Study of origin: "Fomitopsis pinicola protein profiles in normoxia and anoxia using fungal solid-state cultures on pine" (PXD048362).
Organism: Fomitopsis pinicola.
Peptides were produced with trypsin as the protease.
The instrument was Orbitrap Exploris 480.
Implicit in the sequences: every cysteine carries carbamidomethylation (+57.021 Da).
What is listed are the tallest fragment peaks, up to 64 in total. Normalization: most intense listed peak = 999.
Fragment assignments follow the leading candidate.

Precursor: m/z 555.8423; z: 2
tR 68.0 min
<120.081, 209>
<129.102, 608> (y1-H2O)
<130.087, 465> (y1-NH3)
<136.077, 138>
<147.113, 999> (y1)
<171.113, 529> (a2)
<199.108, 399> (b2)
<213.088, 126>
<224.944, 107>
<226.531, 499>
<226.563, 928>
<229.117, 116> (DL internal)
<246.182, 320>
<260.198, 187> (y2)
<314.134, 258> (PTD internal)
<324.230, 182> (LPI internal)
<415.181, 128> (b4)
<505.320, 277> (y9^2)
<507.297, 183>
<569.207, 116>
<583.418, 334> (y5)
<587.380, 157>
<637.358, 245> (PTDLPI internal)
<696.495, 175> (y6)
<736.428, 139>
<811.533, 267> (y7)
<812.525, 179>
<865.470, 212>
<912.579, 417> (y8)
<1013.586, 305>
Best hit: TPTDLPILIK
Confidence: confident
Other possibilities: none
Formula: C52H91N11O15; Calculated mass: 1109.6696 Da; Error: +0.4 ppm; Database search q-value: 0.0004; Neutral mass: 1109.670 Da; Order not fixed by the main ion series: P6-L8